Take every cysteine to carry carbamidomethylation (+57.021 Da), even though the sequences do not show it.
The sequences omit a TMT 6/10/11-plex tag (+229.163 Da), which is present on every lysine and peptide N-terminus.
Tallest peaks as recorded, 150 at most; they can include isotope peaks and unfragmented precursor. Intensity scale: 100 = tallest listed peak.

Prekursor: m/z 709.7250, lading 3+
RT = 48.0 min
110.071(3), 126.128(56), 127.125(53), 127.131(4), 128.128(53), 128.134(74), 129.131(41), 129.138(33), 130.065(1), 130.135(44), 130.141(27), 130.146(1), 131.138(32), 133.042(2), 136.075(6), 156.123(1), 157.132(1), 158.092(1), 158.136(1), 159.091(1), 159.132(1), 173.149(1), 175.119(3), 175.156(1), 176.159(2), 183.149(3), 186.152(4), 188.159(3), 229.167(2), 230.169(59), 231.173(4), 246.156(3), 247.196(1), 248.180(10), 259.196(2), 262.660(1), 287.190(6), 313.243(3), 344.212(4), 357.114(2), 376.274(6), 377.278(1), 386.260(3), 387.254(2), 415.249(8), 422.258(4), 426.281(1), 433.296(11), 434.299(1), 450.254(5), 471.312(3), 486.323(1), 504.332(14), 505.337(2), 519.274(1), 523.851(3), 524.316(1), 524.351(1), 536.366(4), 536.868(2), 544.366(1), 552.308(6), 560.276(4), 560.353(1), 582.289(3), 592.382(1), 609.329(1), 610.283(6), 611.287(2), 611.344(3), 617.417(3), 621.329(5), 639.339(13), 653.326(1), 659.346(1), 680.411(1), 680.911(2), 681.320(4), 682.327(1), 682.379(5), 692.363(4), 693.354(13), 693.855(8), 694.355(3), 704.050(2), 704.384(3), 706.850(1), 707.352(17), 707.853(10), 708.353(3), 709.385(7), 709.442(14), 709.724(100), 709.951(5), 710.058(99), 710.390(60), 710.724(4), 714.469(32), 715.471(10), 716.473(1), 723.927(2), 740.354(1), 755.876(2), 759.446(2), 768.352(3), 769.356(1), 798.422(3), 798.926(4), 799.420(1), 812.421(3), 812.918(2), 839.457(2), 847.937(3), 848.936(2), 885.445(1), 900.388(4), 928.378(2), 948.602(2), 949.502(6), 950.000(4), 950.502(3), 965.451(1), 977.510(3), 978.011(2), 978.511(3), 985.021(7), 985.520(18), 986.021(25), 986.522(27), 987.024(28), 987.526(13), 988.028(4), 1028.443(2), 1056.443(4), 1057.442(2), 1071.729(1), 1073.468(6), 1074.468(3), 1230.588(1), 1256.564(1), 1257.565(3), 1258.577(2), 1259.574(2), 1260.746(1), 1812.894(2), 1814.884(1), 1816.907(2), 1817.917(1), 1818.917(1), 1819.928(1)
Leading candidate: GYCASCQKPIAGK (0.99)
Modified residues: only the fixed ones; Share of listed intensity explained: 73%; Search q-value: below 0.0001; Protein's organism: Mus musculus; Order not fixed by the main ion series: none
Peak identities: 126.128 -> reporter ion, 127.125 -> reporter ion, 127.131 -> reporter ion, 128.128 -> reporter ion, 128.134 -> reporter ion, 129.131 -> reporter ion, 129.138 -> reporter ion, 130.135 -> reporter ion, 130.141 -> reporter ion, 130.146 -> reporter ion, 131.138 -> reporter ion, 133.042 -> immonium C(cam), 136.075 -> immonium Y, 230.169 -> cleaved tag, 231.173 -> cleaved tag M+1, 259.196 -> a1, 287.190 -> b1, 376.274 -> y1, 377.278 -> y1 M+1, 422.258 -> a2, 433.296 -> y2, 434.299 -> y2 M+1, 450.254 -> b2, 486.323 -> y3-H2O, 504.332 -> y3, 505.337 -> y3 M+1, 536.366 -> y6²⁺, 536.868 -> y6²⁺ M+1, 582.289 -> a3, 610.283 -> b3, 611.287 -> b3 M+1, 617.417 -> y4, 653.326 -> a4, 680.411 -> y8²⁺, 681.320 -> b4, 682.327 -> b4 M+1, 704.050 -> precursor-NH3³⁺, 704.384 -> precursor-NH3³⁺ M+1, 707.352 -> b8²⁺, 707.853 -> b8²⁺ M+1, 708.353 -> b8²⁺ M+2, 709.724 -> precursor³⁺, 710.058 -> precursor³⁺ M+1, 710.390 -> precursor³⁺ M+2, 710.724 -> precursor³⁺ M+3, 714.469 -> y5, 715.471 -> y5 M+1, 716.473 -> y5 M+2, 723.927 -> y9²⁺, 740.354 -> a5, 755.876 -> b9²⁺, 759.446 -> y10²⁺, 768.352 -> b5, 769.356 -> b5 M+1, 812.421 -> b10²⁺, 812.918 -> b10²⁺ M+1, 839.457 -> y11²⁺, 847.937 -> b11²⁺, 900.388 -> a6, 928.378 -> b6, 1028.443 -> a7, 1056.443 -> b7, 1057.442 -> b7 M+1, 1071.729 -> y6

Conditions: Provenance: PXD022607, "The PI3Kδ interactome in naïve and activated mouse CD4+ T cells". Species: Mus musculus. The sample: material: CD4+ T cell blasts; extract: streptavidin affinity purification; mixed: p110δ-AviTag vs control pull-down, unstimulated vs TCR-stimulated. Proteins were cut into peptides with trypsin. Tandem mass spectra were obtained on Q Exactive Plus by means of HCD fragmentation.